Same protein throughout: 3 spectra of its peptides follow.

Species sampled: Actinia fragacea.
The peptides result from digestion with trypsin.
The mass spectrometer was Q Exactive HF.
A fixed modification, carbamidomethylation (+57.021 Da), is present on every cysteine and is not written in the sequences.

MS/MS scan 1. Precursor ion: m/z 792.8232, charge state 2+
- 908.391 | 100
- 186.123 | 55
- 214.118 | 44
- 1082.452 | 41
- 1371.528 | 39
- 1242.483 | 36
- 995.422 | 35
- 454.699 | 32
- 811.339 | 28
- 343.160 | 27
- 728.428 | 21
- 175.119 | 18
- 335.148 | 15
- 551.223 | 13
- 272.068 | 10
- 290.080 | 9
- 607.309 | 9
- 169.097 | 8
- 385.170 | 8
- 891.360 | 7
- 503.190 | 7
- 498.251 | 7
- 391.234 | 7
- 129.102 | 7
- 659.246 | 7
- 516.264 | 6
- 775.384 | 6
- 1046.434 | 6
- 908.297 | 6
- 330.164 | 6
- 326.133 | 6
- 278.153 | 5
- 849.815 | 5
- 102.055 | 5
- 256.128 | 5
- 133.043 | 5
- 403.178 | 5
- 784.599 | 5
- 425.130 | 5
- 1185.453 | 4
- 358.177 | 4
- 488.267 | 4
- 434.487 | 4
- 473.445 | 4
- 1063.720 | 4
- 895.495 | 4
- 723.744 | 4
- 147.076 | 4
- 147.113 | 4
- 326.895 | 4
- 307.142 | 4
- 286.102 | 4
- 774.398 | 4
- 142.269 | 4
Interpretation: NVECSSPPYSECR
Conf.: 0.99
Annotation:
imm(E) 102.055
imm(C(cam)) 133.043
y1 175.119
a2 186.123
b2 214.118
internal EC-H2O 272.068
internal EC 290.080
b3-NH3 326.133
y2 335.148
b3 343.160
internal PPY 358.177
y7^2 454.699
b4 503.190
y4 551.223
b6-H2O 659.246
y6 811.339
y7-NH3 891.360
y7 908.391
y8 995.422
y9 1082.452
y10 1242.483
y11 1371.528

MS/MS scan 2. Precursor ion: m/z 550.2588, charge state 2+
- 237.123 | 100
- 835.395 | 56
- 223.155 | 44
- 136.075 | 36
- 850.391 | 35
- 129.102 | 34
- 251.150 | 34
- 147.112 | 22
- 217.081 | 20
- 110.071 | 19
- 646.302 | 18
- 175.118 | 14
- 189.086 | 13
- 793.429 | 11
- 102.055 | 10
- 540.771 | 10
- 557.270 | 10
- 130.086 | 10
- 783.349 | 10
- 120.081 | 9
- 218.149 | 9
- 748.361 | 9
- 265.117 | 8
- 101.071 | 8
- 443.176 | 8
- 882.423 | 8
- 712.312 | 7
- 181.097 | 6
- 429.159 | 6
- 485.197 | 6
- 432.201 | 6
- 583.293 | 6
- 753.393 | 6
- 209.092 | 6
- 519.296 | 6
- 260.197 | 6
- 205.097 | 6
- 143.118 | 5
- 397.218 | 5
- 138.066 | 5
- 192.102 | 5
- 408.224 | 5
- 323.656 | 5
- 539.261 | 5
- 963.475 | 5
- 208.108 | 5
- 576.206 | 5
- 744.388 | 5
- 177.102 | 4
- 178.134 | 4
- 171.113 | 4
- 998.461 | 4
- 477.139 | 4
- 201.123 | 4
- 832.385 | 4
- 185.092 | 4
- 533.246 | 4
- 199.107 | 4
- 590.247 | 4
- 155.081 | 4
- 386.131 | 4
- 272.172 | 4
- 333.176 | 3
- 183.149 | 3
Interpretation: TYSNDCVLK
Conf.: 0.99
Annotation:
y1-H2O 129.102
y1-NH3 130.086
imm(Y) 136.075
y1 147.112
a2 237.123
y2 260.197
b2 265.117
internal SNDC 477.139
y4 519.296
y6 748.361
y7 835.395
y8 998.461

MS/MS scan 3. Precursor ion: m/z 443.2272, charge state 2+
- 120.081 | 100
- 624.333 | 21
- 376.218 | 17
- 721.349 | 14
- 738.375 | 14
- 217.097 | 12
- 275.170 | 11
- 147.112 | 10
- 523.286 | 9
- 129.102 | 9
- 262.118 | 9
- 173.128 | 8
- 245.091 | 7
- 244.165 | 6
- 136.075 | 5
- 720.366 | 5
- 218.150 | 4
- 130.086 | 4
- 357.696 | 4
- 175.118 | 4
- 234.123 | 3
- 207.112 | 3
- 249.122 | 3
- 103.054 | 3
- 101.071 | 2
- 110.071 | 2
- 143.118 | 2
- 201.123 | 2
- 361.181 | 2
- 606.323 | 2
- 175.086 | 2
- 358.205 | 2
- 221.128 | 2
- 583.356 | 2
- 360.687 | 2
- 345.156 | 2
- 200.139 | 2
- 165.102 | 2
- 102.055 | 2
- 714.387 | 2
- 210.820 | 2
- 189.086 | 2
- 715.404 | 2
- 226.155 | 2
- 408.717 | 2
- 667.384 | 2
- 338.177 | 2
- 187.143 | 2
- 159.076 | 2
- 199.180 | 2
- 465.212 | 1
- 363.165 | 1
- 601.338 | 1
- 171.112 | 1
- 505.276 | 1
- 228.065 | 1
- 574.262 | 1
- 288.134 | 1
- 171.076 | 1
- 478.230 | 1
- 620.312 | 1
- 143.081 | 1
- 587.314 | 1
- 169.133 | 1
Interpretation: FNTFTGAK
Conf.: 0.99
Annotation:
imm(F) 120.081
y1-H2O 129.102
y1-NH3 130.086
y1 147.112
internal TG 159.076
y2-H2O 200.139
y2-NH3 201.123
y2 218.150
internal TF-CO 221.128
a2 234.123
b2-NH3 245.091
internal TF 249.122
b2 262.118
y3 275.170
b3-H2O 345.156
y4-H2O 358.205
y7-H2O^2 360.687
y7-NH3^2 361.181
b3 363.165
y4 376.218
y5-H2O 505.276
y5 523.286
y6-H2O 606.323
y6 624.333
y7-H2O 720.366
y7-NH3 721.349
y7 738.375

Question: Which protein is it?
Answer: Uncharacterized protein LOC116307005 (LOC116307005, A0A6P8J4T9, Actinia tenebrosa).